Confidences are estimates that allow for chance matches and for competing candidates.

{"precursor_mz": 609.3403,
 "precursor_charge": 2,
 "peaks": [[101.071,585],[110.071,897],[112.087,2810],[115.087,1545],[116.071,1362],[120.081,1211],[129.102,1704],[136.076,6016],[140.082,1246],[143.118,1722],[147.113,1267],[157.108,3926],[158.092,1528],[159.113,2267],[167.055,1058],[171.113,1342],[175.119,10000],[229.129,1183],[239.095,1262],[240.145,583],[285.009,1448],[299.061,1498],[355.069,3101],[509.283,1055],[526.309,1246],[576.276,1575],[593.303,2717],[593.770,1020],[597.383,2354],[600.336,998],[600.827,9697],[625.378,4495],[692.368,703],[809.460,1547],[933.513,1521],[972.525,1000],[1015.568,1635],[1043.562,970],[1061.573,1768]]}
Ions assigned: y1 +R at 175.12, y5 at 593.30, y6 +V at 692.37, y8 +QL at 933.51, y9 +Q at 1061.57, b4 at 526.31, b5 +V at 625.38, b7 +PS at 809.46, b8 +Y at 972.53, b9 +A at 1043.56, y1-18 at 157.11, y1-17 at 158.09, y2-17 at 229.13, y5-17 at 576.28, b4-17 at 509.28, a5 at 597.38, a9 at 1015.57, precursor-18(2+) at 600.34, precursor-17(2+) at 600.83, immonium Q at 101.07, immonium R-17 at 112.09, immonium Y at 136.08
Plausible peptides:
* RQQLVPSYAR [99%]
Modifications: none
Precursor error: -1.3 ppm
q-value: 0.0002
Residues the ladder does not order: Q3-L4, P6-S7

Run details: Species: Rattus norvegicus. Protein cleavage by trypsin.